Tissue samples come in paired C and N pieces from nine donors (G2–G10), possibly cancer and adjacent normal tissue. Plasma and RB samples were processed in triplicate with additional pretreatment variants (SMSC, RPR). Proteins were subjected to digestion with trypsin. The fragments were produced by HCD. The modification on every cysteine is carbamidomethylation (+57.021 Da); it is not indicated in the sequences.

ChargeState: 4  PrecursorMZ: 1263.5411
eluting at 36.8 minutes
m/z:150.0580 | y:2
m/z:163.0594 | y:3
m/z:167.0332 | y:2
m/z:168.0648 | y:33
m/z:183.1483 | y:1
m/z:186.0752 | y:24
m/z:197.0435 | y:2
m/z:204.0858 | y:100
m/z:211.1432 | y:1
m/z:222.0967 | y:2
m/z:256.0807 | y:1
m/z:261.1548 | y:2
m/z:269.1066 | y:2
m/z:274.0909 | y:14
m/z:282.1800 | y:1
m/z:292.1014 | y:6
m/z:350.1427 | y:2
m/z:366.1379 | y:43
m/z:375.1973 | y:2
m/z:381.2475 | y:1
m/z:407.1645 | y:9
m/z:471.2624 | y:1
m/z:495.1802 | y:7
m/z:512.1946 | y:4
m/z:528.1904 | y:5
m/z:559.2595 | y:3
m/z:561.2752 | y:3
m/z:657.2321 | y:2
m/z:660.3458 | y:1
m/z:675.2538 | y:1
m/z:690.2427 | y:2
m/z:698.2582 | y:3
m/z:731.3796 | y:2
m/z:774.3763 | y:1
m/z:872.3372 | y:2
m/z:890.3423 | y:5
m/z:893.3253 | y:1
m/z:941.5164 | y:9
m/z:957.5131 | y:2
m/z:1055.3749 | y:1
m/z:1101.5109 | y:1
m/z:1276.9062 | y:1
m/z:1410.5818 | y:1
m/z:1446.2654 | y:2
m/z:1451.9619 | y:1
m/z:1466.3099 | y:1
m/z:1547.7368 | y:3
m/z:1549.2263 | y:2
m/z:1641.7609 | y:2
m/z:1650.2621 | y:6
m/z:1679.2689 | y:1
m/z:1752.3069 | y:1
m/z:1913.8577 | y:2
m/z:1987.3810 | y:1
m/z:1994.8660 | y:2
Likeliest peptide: MHYDQSQPPYYNVTAM[Oxidation]NVPIAVWNGGK plus an N-glycan near 1955 Da; its composition is open (prob. 90%)
Measured neutral mass: 5050.135 Da
Ions assigned: 204.0858 [oxonium HexNAc]; 366.1379 [oxonium HexHexNAc]; 168.0648 [oxonium HexNAc-2H2O]; 186.0752 [oxonium HexNAc-H2O]; 274.0909 [oxonium NeuAc-H2O]; 941.5164 [y9]; 1650.2621 [Y1^2+]; 292.1014 [oxonium NeuAc]; 528.1904 [oxonium Hex2HexNAc]; 890.3423 [b7]; 561.2752 [y5]; 1994.8660 [Y5^2+]; 1913.8577 [Y4^2+]; 731.3796 [y7]; 261.1548 [y3]; 375.1973 [y4]; 269.1066 [b2]; 657.2321 [oxonium HexHexNAcNeuAc]; 872.3372 [b7-H2O]; 282.1800 [int. PIA]; 675.2538 [b5]; 1410.5818 [b11]; 471.2624 [y9^2+]; 381.2475 [int. VPIA]; 211.1432 [int. PI]; 660.3458 [y6]; 183.1483 [int. PI-CO]